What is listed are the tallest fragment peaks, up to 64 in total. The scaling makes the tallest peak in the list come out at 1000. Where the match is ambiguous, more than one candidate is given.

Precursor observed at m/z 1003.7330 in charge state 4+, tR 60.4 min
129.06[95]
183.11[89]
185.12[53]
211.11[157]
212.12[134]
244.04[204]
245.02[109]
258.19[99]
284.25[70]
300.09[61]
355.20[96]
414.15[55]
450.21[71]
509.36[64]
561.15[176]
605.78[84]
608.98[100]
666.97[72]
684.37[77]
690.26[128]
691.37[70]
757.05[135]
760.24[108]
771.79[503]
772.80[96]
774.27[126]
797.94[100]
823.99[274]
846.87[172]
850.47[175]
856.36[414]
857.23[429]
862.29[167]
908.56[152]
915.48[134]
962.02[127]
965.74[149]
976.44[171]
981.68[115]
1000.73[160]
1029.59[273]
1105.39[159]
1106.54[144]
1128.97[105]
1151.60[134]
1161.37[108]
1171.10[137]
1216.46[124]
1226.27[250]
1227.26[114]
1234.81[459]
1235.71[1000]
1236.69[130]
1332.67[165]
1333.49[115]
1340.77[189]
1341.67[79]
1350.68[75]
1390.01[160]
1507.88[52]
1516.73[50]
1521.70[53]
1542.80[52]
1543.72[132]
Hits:
- EFGVQIKFPDREEKPEGAPNAEPLVQENGDEGMEPK via the M+1 peak (55%)
- EFGVQIKFPDREEKPEGAPN(+0.98)AEPLVQENGDEGMEPK (25%)
Either deamidation, or the instrument picked a heavier isotope.
Measured neutral mass: 4010.903 Da (M+1 peak)
Peaks accounted for, assuming the first: 771.79 [y14++] | 1234.81 [b22++] | 856.36 [b23+++] | 823.99 [b22+++] | 1029.59 [b18++] | 1226.27 [b22-H2O++] | 244.04 [y2] | 561.15 [y5 or b5] | 976.44 [y9] | 862.29 [y8] | 1332.67 [y12] | 1390.01 [b25++] | 1105.39 [y10] | 965.74 [b16++] | 757.05 [b20+++] | 690.26 [y6] | 1216.46 [y11-NH3] | 1333.49 [y12 13C] | 1161.37 [b10 or b21-H2O++] | 355.20 [y3-H2O] | 129.06 [y1-H2O] | 666.97 [y12++] | 691.37 [y6 13C] | 1542.80 [y14]

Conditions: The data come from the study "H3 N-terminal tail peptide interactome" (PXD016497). The sample analysed here came from Xenopus laevis. The sample: material: egg extract; extract: biotinylated H3.3 N-terminal tail peptide pull-down, streptavidin beads. Proteins were digested with trypsin. The measurements used Orbitrap Fusion as the mass spectrometer and HCD for fragmentation. Fragments were measured at unit resolution, so match them within 0.5 m/z.